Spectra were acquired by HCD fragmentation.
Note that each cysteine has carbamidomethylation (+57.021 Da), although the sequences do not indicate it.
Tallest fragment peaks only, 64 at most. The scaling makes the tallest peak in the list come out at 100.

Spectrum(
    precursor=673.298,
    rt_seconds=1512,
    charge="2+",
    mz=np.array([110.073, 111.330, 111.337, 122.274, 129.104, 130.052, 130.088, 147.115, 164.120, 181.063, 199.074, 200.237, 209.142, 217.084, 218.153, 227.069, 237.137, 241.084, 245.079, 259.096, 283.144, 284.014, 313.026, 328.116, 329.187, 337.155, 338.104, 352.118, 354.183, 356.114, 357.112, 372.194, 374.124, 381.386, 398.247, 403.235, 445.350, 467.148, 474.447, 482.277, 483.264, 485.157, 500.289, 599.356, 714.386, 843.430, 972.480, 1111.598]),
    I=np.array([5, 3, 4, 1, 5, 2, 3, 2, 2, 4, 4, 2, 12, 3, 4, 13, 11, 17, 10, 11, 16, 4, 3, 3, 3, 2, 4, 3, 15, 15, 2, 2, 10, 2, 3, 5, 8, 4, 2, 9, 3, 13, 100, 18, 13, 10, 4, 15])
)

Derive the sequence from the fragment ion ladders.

The precursor, m/z 673.298 with charge state 2+, has neutral mass 1344.581 Da.

y ladder (C-terminus first), start = water + proton (19.018):
y1 147.115: +128.097 = K
y2 218.153: +71.038 = A
y4 403.235: +185.082 = possibly A + N, or G + Q (order not shown)
y5 500.289: +97.054 = P
y6 599.356: +99.067 = V
y7 714.386: +115.030 = D
y8 843.430: +129.044 = E
y9 972.480: +129.050 = E
Subtract the last y ion from the whole peptide (MH+): 373.11 = residues left unassigned

b-ion series, N-terminus onward, starting at 1.007 (a proton):
b2 245.079: +244.072 = possibly D + E, or M(+15.99) + P (order not shown)
b3 374.124: +129.045 = E

Combined: [244.072]EEEDVP[185.082]AK. These steps give only the mass of each gap.

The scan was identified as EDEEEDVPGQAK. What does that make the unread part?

244.072 Da is ED, whose residues add up to 244.070.
185.082 Da is GQ, whose residues add up to 185.080.
Total: 1344.568 Da calculated, 1344.581 Da from the precursor.

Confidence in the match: secure
Labelled peaks:
| m/z | ion |
|---|---|
| 500.289 | y(5) |
| 599.356 | y(6) |
| 241.084 | int. EE-H2O |
| 283.144 | int. PGQ |
| 354.183 | int. PGQA |
| 356.114 | b(3)-H2O |
| 714.386 | y(7) |
| 227.069 | b(2)-H2O |
| 485.157 | b(4)-H2O |
| 259.096 | int. EE |
| 843.430 | y(8) |
| 374.124 | b(3) |
| 245.079 | b(2) |
| 403.235 | y(4) |
| 129.104 | y(1)-H2O |
| 218.153 | y(2) |
| 972.480 | y(9) |
| 329.187 | y(3)-NH3 |
| 483.264 | y(5)-NH3 |
| 130.088 | y(1)-NH3 |
| 217.084 | a(2) |
| 147.115 | y(1) |